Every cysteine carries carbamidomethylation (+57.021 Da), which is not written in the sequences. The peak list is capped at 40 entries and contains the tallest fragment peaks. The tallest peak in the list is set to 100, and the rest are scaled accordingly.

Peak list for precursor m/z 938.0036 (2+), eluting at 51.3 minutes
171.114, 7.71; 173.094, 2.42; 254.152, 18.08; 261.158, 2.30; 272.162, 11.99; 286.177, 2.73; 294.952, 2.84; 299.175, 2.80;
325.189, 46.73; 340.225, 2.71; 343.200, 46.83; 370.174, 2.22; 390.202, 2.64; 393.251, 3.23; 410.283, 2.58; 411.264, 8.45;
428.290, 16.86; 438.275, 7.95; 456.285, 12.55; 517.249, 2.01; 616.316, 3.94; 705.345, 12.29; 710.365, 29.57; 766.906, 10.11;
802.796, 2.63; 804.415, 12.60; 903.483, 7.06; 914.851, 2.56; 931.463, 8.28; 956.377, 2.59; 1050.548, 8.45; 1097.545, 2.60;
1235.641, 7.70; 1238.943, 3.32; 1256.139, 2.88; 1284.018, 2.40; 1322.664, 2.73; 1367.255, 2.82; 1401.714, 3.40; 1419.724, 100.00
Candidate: GITALPSGQFVVTDVEGGK, 99%
PTMs: none
Mass error: +7.5 ppm
Bonds covered: 12 of 18
Source protein: E3 ubiquitin-protein ligase TRIM32 (TRIM32, Q13049)
Residues: 474-492
Organism: Homo sapiens
Order not shown by the fragments: G1-I2, G8-Q9, T13-V15, G17-K19
Marked peaks: b2+ (171.114), TA internal (173.094), b3-H2O+ (254.152), y3+ (261.158), b3+ (272.162), ITA internal (286.177), b4-H2O+ (325.189), b4+ (343.200), PSGQ internal (370.174), y4+ (390.202), a5+ (428.290), b5-H2O+ (438.275), b5+ (456.285), PSGQFV internal (616.316), y7+ (705.345), y14++ (710.365), y15++ (766.906), y8+ (804.415), y9+ (903.483), y10+ (1050.548), y12+ (1235.641), y13+ (1322.664), y14-H2O+ (1401.714), y14+ (1419.724)

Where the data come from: The sample was prepared from Homo sapiens. Fragmentation = HCD.